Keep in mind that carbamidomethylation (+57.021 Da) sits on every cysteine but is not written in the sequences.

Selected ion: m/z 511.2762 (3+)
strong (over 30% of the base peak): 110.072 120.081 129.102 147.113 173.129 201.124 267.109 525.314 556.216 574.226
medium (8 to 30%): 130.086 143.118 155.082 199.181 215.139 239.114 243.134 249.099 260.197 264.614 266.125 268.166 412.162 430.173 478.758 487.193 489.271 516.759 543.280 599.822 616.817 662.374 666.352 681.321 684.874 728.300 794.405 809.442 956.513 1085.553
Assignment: SLVSLTHLSFEGNK
Assignment confidence: 0.90
Other contenders: -
Modified residues: none
Elemental formula: C68H110N18O22
Calculated monoisotopic mass: 1530.8042 Da
Precursor error: +1.7 ppm
Explained intensity: 44%
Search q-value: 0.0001
Protein: Toll-like receptor 13 (Tlr13, Q6R5N8)
Interpreted peaks:
173.13: a(2)
110.07: Imm-H
129.10: y(1)-H2O
120.08: Imm-F
201.12: b(2)
147.11: y(1)
130.09: y(1)-NH3
616.82: y(11)++
681.32: y(6)
794.41: y(7)
666.35: y(12)++
516.76: y(9)++
Apparently also in the isolation window: HEYGSPGILEFFHHQLK, 4+, precursor 510.51. Ions: y(2) 260.20, b(2) 267.11, b(3) 430.17, b(4) 487.19, y(4) 525.31, b(5) 574.23, y(5) 662.37, b(7) 728.30, y(6) 809.44, y(7) 956.51, y(8) 1085.55

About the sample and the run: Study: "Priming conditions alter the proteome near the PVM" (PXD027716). The sample comes from Mus musculus. Methanol-fixed infected cells (2 h post-infection) stained for GBP2 and T. gondii; AutoSTOMP 2-photon photo-biotinylation of target regions; urea/SDS lysis, streptavidin bead enrichment, SDS elution, trypsin digestion; label-free LC-MS/MS on Q Exactive HF. Sample details: strain: T. gondii ME49 expressing GFP and luciferase; material: bone marrow-derived dendritic cells; treatment: Toxoplasma gondii infection; time: 2 h post-infection. Protease for the digest: trypsin. Precursors were fragmented using HCD; instrument: Q Exactive HF.